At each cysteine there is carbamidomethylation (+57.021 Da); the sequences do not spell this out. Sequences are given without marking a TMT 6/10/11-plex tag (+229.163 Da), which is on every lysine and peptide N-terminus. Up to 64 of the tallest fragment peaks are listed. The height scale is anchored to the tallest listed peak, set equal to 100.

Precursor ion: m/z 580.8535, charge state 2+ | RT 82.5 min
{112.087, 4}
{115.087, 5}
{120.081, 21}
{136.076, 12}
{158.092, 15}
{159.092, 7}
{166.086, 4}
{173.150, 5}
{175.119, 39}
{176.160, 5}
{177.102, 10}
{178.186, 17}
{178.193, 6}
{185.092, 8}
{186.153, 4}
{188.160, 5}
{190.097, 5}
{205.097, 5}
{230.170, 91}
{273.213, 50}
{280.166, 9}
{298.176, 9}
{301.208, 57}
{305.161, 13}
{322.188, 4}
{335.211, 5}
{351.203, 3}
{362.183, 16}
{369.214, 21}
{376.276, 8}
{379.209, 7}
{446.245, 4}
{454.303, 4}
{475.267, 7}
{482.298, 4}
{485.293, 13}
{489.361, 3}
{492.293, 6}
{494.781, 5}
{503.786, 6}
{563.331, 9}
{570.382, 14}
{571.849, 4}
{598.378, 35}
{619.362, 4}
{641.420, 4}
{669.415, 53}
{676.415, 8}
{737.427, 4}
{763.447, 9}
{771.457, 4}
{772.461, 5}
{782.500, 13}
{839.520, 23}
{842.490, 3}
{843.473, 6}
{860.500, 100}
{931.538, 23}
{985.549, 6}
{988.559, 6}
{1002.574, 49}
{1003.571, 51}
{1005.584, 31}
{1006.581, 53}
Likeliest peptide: APSIALGFR
Confidence: 99%
Mods: only the fixed ones; Calculated mass: 1159.6916 Da; Precursor mass error: +0.7 ppm; Share of listed intensity explained: 66%; Backbone bonds with an ion: 8 of 8; Protein match: Major facilitator superfamily domain-containing protein 10 (MFSD10, Q14728); Residues whose order the peaks leave open: none
Fragment ions:
{112.087, 4} <R-NH3 immonium>
{115.087, 5} <none>
{120.081, 21} <F immonium>
{136.076, 12} <none>
{158.092, 15} <y1-NH3>
{159.092, 7} <none>
{166.086, 4} <none>
{173.150, 5} <none>
{175.119, 39} <y1>
{176.160, 5} <none>
{177.102, 10} <int(GF-CO)>
{178.186, 17} <none>
{178.193, 6} <none>
{185.092, 8} <int(PS)>
{186.153, 4} <none>
{188.160, 5} <none>
{190.097, 5} <none>
{205.097, 5} <int(GF)>
{230.170, 91} <intact tag>
{273.213, 50} <a1>
{280.166, 9} <int(PSI-H2O)>
{298.176, 9} <int(PSI)>
{301.208, 57} <b1>
{305.161, 13} <y2-NH3>
{322.188, 4} <y2>
{335.211, 5} <none>
{351.203, 3} <none>
{362.183, 16} <y3-NH3>
{369.214, 21} <int(PSIA)>
{376.276, 8} <none>
{379.209, 7} <y3>
{446.245, 4} <none>
{454.303, 4} <none>
{475.267, 7} <y4-NH3>
{482.298, 4} <int(PSIAL)>
{485.293, 13} <b3>
{489.361, 3} <none>
{492.293, 6} <y4>
{494.781, 5} <none>
{503.786, 6} <none>
{563.331, 9} <y5>
{570.382, 14} <a4>
{571.849, 4} <precursor-H2O++>
{598.378, 35} <b4>
{619.362, 4} <none>
{641.420, 4} <a5>
{669.415, 53} <b5>
{676.415, 8} <y6>
{737.427, 4} <none>
{763.447, 9} <y7>
{771.457, 4} <none>
{772.461, 5} <none>
{782.500, 13} <b6>
{839.520, 23} <b7>
{842.490, 3} <y8-H2O>
{843.473, 6} <y8-NH3>
{860.500, 100} <y8>
{931.538, 23} <none>
{985.549, 6} <none>
{988.559, 6} <none>
{1002.574, 49} <none>
{1003.571, 51} <none>
{1005.584, 31} <none>
{1006.581, 53} <none>

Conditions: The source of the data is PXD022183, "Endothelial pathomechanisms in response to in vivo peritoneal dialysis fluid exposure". Organism(s): Homo sapiens. The peptides result from digestion with trypsin. Instrument = Q Exactive; fragmentation = HCD.